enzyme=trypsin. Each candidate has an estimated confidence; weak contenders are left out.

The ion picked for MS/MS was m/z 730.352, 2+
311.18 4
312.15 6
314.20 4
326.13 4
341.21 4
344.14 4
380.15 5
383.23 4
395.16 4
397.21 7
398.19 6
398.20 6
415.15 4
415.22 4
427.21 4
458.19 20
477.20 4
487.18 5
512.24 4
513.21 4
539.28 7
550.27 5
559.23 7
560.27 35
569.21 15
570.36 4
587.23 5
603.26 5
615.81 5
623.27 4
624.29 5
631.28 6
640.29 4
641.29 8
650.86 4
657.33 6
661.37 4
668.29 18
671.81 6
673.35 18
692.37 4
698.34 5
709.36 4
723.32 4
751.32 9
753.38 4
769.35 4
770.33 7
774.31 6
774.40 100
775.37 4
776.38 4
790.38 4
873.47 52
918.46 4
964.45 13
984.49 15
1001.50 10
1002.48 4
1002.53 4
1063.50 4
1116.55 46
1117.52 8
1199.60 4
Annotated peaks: 397.21: y3; 560.27: y4; 673.35: y5; 774.40: y6; 873.47: y7; 1116.55: y9; 344.14: b3; 587.23: b5; 1063.50: b9; 984.49: y8-NH3; 550.27: y9-NH3++; 326.13: b3-H2O; 569.21: b5-H2O; 668.29: b6-H2O; 559.23: a5; 314.20: int. VTL; 458.19: int. DVDQ
Rank 1: EDVDQVTLYSYK (confident, 99%)
Mods: none
Calculated mass: 1458.6878 Da
Cleavages seen: 6 of 11
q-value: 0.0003
Order not shown by the fragments: E1-V3, D4-Q5, S10-K12